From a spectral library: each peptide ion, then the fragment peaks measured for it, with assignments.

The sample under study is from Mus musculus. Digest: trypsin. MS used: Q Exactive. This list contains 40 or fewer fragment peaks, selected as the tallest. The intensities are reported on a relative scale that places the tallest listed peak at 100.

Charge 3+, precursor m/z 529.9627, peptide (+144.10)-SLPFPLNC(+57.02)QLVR
999.541 | 7 = y8
902.488 | 10 = y7
895.374 | 10
824.337 | 83
807.313 | 5
789.404 | 33 = y6
772.378 | 7 = y6-NH3
709.310 | 16
675.360 | 14 = y5
598.278 | 12
589.347 | 50 = b4
581.251 | 33
561.352 | 14 = a4
553.256 | 8
515.331 | 5 = y4
442.278 | 7 = b3
434.183 | 29
430.242 | 7
416.263 | 6
415.286 | 13
414.282 | 6 = a3
412.267 | 6
406.188 | 6
401.287 | 4
398.252 | 5
387.295 | 7
345.225 | 25 = b2
305.140 | 14
291.215 | 13
272.172 | 5
258.193 | 8
232.141 | 5 = b1
183.149 | 8
175.119 | 17 = y1
159.092 | 7
145.109 | 16 = intact tag
136.076 | 100
120.081 | 24 = immonium F
119.049 | 8
110.071 | 5
Est. probability: 99%

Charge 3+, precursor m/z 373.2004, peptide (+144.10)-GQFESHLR
641.337 | 9 = y5
623.326 | 9 = y5-H2O
606.301 | 9 = b4
602.363 | 8
512.294 | 35 = y4
495.266 | 5 = y4-NH3
494.283 | 7 = y4-H2O
477.258 | 29 = b3
460.231 | 6 = b3-NH3
449.263 | 35 = a3
432.236 | 11
425.262 | 25 = y3
408.235 | 8 = y3-NH3
338.182 | 10 = internal SHL
336.130 | 12
330.189 | 84 = b2
302.194 | 39 = a2
291.215 | 5
288.203 | 60 = y2
271.176 | 14 = y2-NH3
256.650 | 6 = y4++
251.150 | 12 = internal HL
225.098 | 36 = internal SH
223.155 | 12 = internal HL-CO
219.157 | 16
216.622 | 6
213.135 | 29 = y3++
208.072 | 8
207.088 | 8 = internal SH-H2O
202.130 | 30 = b1
197.103 | 8 = internal SH-CO
179.093 | 5
175.119 | 76 = y1
174.135 | 10 = a1
158.092 | 13 = y1-NH3
156.113 | 9
145.108 | 7 = intact tag
120.081 | 100 = immonium F
110.071 | 59 = immonium H
102.055 | 26 = immonium E
Est. probability: 99%

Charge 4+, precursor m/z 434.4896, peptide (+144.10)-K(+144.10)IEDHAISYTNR
774.461 | 35 = b4
753.389 | 10 = y6
676.460 | 3
659.433 | 5 = b3
640.305 | 51 = y5
630.359 | 4
623.278 | 4 = y5-NH3
622.295 | 3 = y5-H2O
553.273 | 12 = y4
491.781 | 6 = b6++
456.263 | 31 = b5++
455.763 | 3
447.258 | 6 = b5-H2O++
442.266 | 24
390.209 | 13 = y3
387.733 | 100 = b4++
387.233 | 7
386.732 | 5
373.183 | 5 = y3-NH3
356.156 | 5
351.742 | 3
330.220 | 15 = b3++
316.222 | 3
304.511 | 10 = b5+++
295.179 | 42
294.846 | 3
289.177 | 3
289.161 | 3 = y2
272.135 | 8 = y2-NH3
255.109 | 3
251.102 | 3 = internal SY
223.108 | 9 = internal SY-CO
216.098 | 3 = internal TN
209.156 | 5 = b1++
195.159 | 5
175.119 | 12 = y1
158.092 | 3 = y1-NH3
157.134 | 4
136.076 | 10 = immonium Y
110.071 | 40 = immonium H
Est. probability: 99%

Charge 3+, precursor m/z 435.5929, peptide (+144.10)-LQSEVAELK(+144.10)
701.394 | 16 = b5
604.380 | 17 = y4
602.327 | 49 = b4
584.316 | 18 = b4-H2O
574.332 | 10 = a4
559.320 | 10
533.343 | 15 = y3
515.331 | 16 = y3-H2O
473.287 | 14 = b3
458.274 | 9
455.274 | 17 = b3-H2O
419.170 | 6
404.299 | 65 = y2
392.171 | 15
386.252 | 17 = b2
345.188 | 7
318.123 | 7
291.214 | 100 = y1
282.167 | 6
274.188 | 23 = y1-NH3
262.086 | 9
258.193 | 13 = b1
246.193 | 6
229.100 | 10
201.087 | 7 = internal AE
197.128 | 9
183.149 | 6
179.048 | 30
175.119 | 49
173.092 | 8 = internal AE-CO
162.133 | 8
162.022 | 8
158.092 | 9
145.114 | 6
145.108 | 37 = intact tag
136.076 | 31
133.043 | 9
120.081 | 23
110.071 | 11
102.055 | 15 = immonium E
Est. probability: 99%